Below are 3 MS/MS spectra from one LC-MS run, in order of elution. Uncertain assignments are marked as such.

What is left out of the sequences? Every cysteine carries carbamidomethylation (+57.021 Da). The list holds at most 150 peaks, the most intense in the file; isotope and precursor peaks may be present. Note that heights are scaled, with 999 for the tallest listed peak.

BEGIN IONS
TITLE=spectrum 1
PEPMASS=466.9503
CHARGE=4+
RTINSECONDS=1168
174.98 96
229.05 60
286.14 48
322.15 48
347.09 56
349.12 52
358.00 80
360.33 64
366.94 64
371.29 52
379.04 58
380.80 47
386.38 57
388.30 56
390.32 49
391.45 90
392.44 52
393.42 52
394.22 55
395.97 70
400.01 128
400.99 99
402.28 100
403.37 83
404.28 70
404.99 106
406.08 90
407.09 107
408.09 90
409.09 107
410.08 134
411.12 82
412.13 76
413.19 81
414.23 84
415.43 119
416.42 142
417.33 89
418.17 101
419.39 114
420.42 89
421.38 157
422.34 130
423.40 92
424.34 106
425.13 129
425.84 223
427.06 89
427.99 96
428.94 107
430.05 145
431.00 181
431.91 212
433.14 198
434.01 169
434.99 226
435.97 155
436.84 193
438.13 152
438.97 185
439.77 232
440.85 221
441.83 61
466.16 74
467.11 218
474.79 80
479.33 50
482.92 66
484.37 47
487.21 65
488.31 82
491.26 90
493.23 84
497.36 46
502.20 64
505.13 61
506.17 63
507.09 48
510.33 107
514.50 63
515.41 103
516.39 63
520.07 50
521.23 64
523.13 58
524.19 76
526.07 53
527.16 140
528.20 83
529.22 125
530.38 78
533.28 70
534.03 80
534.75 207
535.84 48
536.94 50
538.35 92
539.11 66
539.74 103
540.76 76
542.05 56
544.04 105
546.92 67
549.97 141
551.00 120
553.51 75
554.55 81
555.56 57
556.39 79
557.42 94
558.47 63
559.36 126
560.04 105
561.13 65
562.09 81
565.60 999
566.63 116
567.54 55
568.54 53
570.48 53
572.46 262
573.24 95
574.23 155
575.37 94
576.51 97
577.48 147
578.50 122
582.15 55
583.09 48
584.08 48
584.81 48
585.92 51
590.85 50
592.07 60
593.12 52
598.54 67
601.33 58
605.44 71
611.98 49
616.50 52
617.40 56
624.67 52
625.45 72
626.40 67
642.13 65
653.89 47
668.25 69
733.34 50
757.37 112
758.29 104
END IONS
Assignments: none made
Suggested sequence: unknown
Neutral mass: 1863.772 Da

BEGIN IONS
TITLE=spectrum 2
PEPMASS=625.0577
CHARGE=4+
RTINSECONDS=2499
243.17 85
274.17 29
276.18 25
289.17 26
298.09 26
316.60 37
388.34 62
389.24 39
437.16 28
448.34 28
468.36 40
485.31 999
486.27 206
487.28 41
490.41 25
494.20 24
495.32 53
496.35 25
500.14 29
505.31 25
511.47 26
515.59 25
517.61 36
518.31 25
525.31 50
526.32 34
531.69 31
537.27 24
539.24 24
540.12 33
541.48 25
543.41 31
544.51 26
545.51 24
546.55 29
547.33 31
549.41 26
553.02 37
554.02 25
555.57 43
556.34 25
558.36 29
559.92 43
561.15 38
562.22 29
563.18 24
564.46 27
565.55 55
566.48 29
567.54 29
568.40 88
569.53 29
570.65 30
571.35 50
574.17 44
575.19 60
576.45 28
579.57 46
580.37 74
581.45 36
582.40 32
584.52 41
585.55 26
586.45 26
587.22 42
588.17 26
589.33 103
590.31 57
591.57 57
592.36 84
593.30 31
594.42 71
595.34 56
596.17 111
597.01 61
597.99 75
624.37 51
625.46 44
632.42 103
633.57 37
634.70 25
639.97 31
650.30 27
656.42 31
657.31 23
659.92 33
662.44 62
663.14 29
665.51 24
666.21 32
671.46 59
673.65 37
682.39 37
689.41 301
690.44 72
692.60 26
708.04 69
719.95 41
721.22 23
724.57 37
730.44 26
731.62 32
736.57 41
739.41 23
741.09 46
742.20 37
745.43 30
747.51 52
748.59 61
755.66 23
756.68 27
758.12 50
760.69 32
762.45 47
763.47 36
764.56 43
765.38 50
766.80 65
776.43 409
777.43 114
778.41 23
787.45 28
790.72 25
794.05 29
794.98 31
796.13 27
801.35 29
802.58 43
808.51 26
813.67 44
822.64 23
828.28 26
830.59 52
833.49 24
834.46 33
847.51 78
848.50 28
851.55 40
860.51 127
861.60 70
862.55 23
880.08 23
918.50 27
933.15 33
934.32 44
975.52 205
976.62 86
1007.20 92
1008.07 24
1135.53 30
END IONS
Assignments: none made
Suggested sequence: unassigned
Neutral mass: 2496.202 Da

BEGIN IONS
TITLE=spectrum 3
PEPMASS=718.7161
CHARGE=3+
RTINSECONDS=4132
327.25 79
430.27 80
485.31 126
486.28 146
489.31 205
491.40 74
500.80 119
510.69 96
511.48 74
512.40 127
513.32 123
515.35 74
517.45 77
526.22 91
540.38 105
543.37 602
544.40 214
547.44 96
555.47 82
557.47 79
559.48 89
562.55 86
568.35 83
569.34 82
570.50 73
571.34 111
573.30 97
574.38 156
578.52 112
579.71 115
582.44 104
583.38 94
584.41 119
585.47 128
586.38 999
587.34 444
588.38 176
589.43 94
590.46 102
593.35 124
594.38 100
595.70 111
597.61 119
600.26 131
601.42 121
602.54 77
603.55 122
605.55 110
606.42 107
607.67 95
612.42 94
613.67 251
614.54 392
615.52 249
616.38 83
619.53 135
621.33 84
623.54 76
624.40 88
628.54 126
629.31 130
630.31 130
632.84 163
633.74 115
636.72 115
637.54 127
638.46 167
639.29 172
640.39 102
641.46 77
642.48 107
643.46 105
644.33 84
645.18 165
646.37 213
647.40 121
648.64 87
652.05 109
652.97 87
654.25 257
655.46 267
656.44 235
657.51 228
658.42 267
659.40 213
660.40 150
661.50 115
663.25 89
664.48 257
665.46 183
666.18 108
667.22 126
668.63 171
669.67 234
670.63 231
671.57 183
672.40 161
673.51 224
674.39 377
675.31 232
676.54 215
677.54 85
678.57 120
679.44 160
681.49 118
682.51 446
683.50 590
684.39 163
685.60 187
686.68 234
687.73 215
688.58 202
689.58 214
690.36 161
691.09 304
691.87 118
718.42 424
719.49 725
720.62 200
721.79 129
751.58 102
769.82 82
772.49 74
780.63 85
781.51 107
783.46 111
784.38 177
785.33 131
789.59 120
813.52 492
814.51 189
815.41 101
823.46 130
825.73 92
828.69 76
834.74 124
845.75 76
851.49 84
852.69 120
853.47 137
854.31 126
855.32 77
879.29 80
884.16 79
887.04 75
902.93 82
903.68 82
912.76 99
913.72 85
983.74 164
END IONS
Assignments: none made
Suggested sequence: no reliable match
Neutral mass: 2153.126 Da

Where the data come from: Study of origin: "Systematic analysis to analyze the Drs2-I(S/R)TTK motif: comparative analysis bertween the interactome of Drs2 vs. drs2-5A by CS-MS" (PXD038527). organism=Saccharomyces cerevisiae. Recorded for this sample: material: cells; treatment: DSSO crosslinking 2.5 mM; extract: GFP-Trap pull-down. The sample was digested using trypsin. The fragmentation method was CID, and the measurements were made on LTQ Orbitrap Velos. Fragment m/z values are accurate only to about 0.5.